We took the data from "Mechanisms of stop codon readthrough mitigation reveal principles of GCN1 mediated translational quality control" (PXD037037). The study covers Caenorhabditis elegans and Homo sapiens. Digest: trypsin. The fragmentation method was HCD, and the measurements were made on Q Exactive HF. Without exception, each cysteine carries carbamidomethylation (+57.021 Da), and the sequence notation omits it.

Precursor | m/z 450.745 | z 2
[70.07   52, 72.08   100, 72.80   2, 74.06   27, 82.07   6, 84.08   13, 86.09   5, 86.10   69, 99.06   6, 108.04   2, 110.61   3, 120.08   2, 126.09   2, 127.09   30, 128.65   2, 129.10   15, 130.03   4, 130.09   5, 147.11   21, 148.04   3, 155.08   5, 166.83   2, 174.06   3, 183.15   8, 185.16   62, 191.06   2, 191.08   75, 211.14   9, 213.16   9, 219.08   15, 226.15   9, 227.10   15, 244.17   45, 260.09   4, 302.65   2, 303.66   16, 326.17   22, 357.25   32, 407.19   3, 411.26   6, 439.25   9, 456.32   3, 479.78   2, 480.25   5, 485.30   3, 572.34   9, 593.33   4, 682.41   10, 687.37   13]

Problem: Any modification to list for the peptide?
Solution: Modified: yes (oxidation on M1).

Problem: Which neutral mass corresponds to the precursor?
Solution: It is 899.475 Da, since (m/z − 1.00728) × 2 gives that value.

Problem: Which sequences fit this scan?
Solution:
- M(ox)APEVLPK, 0.99

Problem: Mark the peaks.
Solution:
| m/z | ion |
|---|---|
| 70.07 | immonium P |
| 72.08 | immonium V |
| 84.08 | immonium K-NH3 |
| 86.10 | immonium L/I |
| 129.10 | y1-H2O |
| 130.09 | y1-NH3 |
| 147.11 | y1 |
| 155.08 | b2-CH4SO |
| 183.15 | int(LP-CO) |
| 185.16 | int(VL-CO) |
| 191.08 | a2 |
| 211.14 | int(LP) |
| 213.16 | int(VL) |
| 219.08 | b2 |
| 226.15 | y2-H2O |
| 227.10 | int(PE) |
| 244.17 | y2 |
| 326.17 | int(PEV) |
| 357.25 | y3 |
| 439.25 | int(PEVL) |
| 456.32 | y4 |
| 480.25 | b5-CH4SO |
| 593.33 | b6-CH4SO |
| 682.41 | y6 |